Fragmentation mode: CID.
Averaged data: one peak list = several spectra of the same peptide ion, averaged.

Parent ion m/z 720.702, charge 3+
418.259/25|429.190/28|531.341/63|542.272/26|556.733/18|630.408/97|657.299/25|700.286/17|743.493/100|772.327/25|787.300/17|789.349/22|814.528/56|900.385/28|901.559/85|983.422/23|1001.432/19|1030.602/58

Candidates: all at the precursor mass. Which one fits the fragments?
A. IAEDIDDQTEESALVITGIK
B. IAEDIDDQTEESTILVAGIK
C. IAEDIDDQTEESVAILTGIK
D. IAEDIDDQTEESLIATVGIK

Choice A, IAEDIDDQTEESALVITGIK. Per candidate, the matched b and y ions number 13 for A, 9 for B, 11 for C and 9 for D.

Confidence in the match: very high, 99%
Explained peaks: y4 (418.259); b4 (429.190); y5 (531.341); b5 (542.272); y6 (630.408); b6 (657.299); y7 (743.493); b7 (772.327); y8 (814.528); b8 (900.385); y9 (901.559); b9-18 (983.422); b9 (1001.432); y10 (1030.602)